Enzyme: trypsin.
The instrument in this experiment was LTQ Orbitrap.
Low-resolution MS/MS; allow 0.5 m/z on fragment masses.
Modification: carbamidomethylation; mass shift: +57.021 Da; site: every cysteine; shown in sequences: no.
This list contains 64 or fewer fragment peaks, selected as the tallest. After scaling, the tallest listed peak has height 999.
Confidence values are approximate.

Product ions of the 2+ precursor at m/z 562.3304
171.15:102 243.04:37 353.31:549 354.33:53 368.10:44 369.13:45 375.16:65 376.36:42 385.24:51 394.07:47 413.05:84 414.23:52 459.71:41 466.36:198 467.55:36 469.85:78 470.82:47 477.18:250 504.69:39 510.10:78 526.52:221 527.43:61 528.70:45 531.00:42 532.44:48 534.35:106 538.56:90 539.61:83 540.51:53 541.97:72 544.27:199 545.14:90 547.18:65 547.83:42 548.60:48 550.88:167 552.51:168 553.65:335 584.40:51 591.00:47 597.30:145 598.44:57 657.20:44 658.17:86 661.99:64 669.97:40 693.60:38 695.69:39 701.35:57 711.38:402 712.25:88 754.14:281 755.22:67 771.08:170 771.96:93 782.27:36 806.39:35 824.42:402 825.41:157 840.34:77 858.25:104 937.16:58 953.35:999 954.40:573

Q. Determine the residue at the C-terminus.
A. K, lysine.

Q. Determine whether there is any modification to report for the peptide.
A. Modified: yes (a heavy SILAC label on K10).

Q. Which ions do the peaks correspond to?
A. 353.31 = y3 +SLK[Label:13C(6)] | 466.36 = y4 +I | 597.30 = y5 +M | 711.38 = y6 +N | 824.42 = y7 +L | 953.35 = y8 +E | 477.18 = y8(2+) | 171.15 = b2 +AV | 413.05 = b4 +EL | 658.17 = b6 +NM | 858.25 = b8 +IS | 806.39 = y7-18 | 510.10 = b5-17 | 840.34 = b8-18 | 385.24 = a4 | 553.65 = parent-18(2+) | 354.33 = y3 iso1 | 467.55 = y4 iso1 | 598.44 = y5 iso1 | 712.25 = y6 iso1 | 825.41 = y7 iso1 | 954.40 = y8 iso1

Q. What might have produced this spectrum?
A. AVELNMISLK[Label:13C(6)]
Conf.: 99%

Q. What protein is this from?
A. Phosphoserine aminotransferase (Psat1, Q99K85), residues 324 to 333.

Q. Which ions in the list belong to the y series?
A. y3, y4, y5, y6, y7 and y8.

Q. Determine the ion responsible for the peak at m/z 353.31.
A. The signal at m/z 353.31 is annotated y3: the last 3 residues (SLK), charge 1+.